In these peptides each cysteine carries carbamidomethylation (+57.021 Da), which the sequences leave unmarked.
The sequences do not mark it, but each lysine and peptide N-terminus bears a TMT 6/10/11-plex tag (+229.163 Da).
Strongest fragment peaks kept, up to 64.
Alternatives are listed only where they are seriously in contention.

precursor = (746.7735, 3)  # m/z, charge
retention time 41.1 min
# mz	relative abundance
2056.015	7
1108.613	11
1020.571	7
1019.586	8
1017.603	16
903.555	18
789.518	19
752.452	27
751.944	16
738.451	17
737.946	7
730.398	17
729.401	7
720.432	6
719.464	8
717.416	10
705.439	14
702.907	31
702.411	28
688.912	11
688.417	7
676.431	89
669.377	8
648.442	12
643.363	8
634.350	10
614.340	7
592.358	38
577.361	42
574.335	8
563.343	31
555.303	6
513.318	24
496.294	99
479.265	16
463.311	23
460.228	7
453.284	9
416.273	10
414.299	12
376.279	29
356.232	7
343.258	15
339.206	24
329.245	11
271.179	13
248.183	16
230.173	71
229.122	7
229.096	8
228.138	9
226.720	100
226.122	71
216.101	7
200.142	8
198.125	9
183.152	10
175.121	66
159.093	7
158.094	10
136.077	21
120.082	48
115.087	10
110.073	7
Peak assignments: 376.279 = y1; 463.311 = y2; 592.358 = y3; 705.439 = y4; 1108.613 = y8; 329.245 = b1; 416.273 = b2; 563.343 = b3; 676.431 = b4; 789.518 = b5; 903.555 = b6; 1017.603 = b7; 574.335 = y3-H2O; 688.417 = y4-NH3; 648.442 = a4; 120.082 = immonium F; 230.173 = tag ion
Shortlist:
1. VSFIINNISTTNIESK: confident
Mods: only the fixed ones; Formula: C94[13C]8H170N22[15N]2O31; Precursor mass error: +14.0 ppm; Intensity explained: 34%; Backbone bonds with an ion: 12 of 15; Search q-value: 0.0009

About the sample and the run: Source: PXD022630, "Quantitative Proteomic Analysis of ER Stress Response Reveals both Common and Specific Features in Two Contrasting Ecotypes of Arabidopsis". The sample was taken from Arabidopsis thaliana. For digestion, trypsin was used. Measured on Q Exactive (HCD).